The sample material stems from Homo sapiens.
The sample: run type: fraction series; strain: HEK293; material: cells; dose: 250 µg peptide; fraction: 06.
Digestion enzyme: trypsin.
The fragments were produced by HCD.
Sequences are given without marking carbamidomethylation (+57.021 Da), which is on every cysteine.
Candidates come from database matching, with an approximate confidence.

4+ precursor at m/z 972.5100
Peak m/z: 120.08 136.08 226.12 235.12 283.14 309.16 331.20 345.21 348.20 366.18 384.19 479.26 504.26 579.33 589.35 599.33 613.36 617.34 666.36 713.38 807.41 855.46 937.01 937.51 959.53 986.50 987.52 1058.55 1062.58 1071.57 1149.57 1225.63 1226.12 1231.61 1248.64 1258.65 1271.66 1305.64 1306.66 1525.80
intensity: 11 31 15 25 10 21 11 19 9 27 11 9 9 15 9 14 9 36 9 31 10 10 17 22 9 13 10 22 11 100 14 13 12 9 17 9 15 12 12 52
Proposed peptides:
1. LTGLEVQNMYVGPQTIPATPHLPGLFGSSTLSPHPTK via the M+1 peak (90%)
Modifications: none
Order taken from the database: L1-V6, Q7-N8, P13-I16, P17-A18, P20-L22, P23-L25, F26-L31, P33-H34, P35-K37
What each peak is: imm F = 120.08, imm Y = 136.08, int PQ = 226.12, int PH = 235.12, int GPQ = 283.14, y3 = 345.21, int PHL = 348.20, int GPQT = 384.19, int PATPH = 504.26, y5 = 579.33, b6 = 613.36, int PATPHL = 617.34, y6 = 666.36, b8 = 855.46, y18(2+) = 937.01, y18(2+) 13C = 937.51, b9 = 986.50, y19(2+) = 987.52, y21-H2O(2+) = 1062.58, y21(2+) = 1071.57, b10 = 1149.57, b11-NH3 = 1231.61, b11 = 1248.64, y12 = 1258.65, b12 = 1305.64, y15 = 1525.80